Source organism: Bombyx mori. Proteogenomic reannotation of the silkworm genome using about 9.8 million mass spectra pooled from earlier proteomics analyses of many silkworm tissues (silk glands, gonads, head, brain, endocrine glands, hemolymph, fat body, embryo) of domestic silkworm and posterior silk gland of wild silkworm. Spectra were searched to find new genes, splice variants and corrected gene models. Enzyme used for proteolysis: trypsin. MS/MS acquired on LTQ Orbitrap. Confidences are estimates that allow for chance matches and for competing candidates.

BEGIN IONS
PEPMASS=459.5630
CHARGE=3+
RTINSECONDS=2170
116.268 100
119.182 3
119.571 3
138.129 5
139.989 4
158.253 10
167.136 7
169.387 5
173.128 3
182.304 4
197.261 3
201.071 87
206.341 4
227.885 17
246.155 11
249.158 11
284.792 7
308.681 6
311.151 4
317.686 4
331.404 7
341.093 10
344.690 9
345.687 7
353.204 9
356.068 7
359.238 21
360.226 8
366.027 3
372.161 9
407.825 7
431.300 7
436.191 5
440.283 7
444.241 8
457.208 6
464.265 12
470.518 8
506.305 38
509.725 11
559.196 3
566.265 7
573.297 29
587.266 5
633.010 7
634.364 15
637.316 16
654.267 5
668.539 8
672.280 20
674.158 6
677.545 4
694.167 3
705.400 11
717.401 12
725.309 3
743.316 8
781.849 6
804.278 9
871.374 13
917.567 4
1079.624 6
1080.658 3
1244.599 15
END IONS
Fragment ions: y2 (246.155); y3 (359.238); y4 (506.305); y5 (634.364); y5^2 (317.686); y6 (705.400); y6^2 (353.204); b6 (559.196); b7 (672.280); b8 (743.316); b9 (871.374); y6-NH3^2 (344.690); b7-H2O (654.267); b8-H2O (725.309)
Leading candidate: GPSDDSIAQFLAR
Estimated probability: 99%
Also possible: none
PTMs: none
Bonds covered: 6 of 12
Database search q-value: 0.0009
Measured neutral mass: 1375.667 Da
Residues the ladder does not order: G1-S6, A12-R13